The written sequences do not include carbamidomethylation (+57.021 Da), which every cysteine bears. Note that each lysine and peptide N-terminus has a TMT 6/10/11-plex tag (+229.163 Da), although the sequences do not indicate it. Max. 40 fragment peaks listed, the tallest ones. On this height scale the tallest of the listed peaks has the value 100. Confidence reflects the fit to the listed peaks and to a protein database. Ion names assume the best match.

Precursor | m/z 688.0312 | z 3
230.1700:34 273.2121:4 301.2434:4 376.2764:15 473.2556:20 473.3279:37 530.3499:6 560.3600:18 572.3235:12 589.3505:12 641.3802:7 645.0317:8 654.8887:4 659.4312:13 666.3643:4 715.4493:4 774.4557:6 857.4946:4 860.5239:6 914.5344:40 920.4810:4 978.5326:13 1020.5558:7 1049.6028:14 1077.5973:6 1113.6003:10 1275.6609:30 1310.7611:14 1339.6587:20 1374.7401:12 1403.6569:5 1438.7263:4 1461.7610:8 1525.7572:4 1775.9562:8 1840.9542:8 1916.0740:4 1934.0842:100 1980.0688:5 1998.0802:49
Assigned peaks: 376.2764 y1 +K, 473.3279 y2 +P, 560.3600 y3 +S, 659.4312 y4 +V, 774.4557 y5 +D, 978.5326 b4, 1403.6569 b7 +YM(ox)D, 857.4946 y6-CH4SO, 1020.5558 y7-CH4SO, 914.5344 b4-CH4SO, 1077.5973 b5-CH4SO, 1339.6587 b7-CH4SO, 1438.7263 b8-CH4SO, 1525.7572 b9-CH4SO, 230.1700 cleaved tag
Plausible peptides:
  EKM(ox)DYM(ox)DVSPK (prob. 99%)
Modifications: oxidation on M3 and oxidation on M6
Chemical formula: C81[13C]12H151N16[15N]3O28S2
Precursor error: -0.6 ppm
Source protein: DNA-directed RNA polymerase subunit beta (rpoB, Q932F8)
Residues: 605-615
Measured neutral mass: 2061.072 Da
Residues whose order the peaks leave open: E1-D4, Y5-M6

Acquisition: The sample material stems from Staphylococcus aureus. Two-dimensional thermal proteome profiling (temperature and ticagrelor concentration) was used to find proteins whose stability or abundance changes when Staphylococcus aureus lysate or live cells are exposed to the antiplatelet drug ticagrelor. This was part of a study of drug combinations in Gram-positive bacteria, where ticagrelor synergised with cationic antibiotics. Recorded for this sample: tmt mix: ticagrelor doses and temperatures (2D thermal proteome profiling). Digestion: trypsin. Instrument = Q Exactive.